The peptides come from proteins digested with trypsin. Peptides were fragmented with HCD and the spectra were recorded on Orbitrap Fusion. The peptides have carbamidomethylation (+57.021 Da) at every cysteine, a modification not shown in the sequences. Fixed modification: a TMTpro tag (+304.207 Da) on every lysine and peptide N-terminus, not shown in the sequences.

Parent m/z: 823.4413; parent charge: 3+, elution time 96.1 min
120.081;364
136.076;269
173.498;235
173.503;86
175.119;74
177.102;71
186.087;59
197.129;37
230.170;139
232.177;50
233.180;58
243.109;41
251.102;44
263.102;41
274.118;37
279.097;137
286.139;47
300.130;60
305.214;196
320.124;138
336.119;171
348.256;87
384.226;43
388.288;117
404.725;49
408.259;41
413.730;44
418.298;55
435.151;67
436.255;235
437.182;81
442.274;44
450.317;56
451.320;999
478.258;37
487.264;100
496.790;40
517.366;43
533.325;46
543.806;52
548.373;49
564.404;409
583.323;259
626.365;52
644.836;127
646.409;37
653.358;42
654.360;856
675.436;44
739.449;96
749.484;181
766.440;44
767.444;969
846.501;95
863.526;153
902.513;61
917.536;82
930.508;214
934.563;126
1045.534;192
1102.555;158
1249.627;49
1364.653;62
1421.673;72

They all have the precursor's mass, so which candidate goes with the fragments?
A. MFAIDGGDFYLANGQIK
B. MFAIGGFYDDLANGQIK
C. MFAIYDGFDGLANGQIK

C - MFAIYDGFDGLANGQIK. Matched b and y ions stand at 10 for A, 10 for B and 15 for C.

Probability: 99%
Matched peaks:
- y1 +K, 451.320
- y2 +I, 564.404
- y4 +GQ, 749.484
- y5 +N, 863.526
- y6 +A, 934.563
- b1 +M, 436.255
- b2 +F, 583.323
- b3 +A, 654.360
- b4 +I, 767.444
- b5 +Y, 930.508
- b6 +D, 1045.534
- b7 +G, 1102.555
- b8 +F, 1249.627
- b9 +D, 1364.653
- b10 +G, 1421.673
- y3-NH3, 675.436
- y5-NH3, 846.501
- y6-NH3, 917.536
- a1, 408.259
- a3, 626.365
- a4, 739.449
- a5, 902.513
- internal AN, 186.087
- internal ANG, 243.109
- internal YD-CO, 251.102
- internal FD, 263.102
- internal YD, 279.097
- internal DGL, 286.139
- internal NGQ, 300.130
- internal DGF, 320.124
- internal YDG, 336.119
- internal DGFD, 435.151
- immonium F, 120.081
- immonium Y, 136.076
- cleaved tag, 305.214